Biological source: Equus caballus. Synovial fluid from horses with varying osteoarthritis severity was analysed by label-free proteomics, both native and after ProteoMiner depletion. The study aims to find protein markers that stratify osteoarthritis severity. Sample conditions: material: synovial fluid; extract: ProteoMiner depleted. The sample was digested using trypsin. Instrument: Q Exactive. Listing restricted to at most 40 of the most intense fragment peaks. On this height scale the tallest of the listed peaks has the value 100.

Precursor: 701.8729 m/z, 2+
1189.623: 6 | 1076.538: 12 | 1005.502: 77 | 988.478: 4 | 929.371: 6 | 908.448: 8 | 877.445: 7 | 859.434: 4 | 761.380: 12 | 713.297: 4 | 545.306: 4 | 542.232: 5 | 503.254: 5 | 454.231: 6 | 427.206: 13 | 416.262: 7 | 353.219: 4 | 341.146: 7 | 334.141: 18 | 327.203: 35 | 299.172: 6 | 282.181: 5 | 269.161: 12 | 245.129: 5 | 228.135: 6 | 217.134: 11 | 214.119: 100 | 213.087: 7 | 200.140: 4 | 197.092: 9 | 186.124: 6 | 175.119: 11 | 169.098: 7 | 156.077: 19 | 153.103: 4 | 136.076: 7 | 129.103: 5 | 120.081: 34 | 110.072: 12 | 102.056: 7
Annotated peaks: 416.26 y3 +LRQ, 545.31 y4 +E, 761.38 y6 +SE, 908.45 y7 +F, 1005.50 y8 +P, 503.25 y8++, 1076.54 y9 +A, 1189.62 y10 +L, 214.12 b2 +VN, 327.20 b3 +L, 988.48 y8-NH3, 197.09 b2-NH3, 186.12 a2, 169.10 AP internal, 200.14 NL-CO internal, 217.13 PF-CO internal, 228.14 NL internal, 245.13 PF internal, 282.18 LAP internal, 299.17 NLA internal, 102.06 E immonium, 120.08 F immonium
Assignment: VNLAPFSEELRQ
Estimated confidence: 99%
Alternative assignments: none in contention
Modified residues: none
Elemental formula: C62H99N17O20
Calculated mass: 1401.7252 Da
Error: +4.3 ppm
Matched intensity: 71%
Protein: Apolipoprotein A-I (APOA1, A0A9L0RR06)
Protein positions: 169-180
Species: Equus caballus
Neutral mass: 1401.731 Da
Peptide ends: one end was not made by the enzyme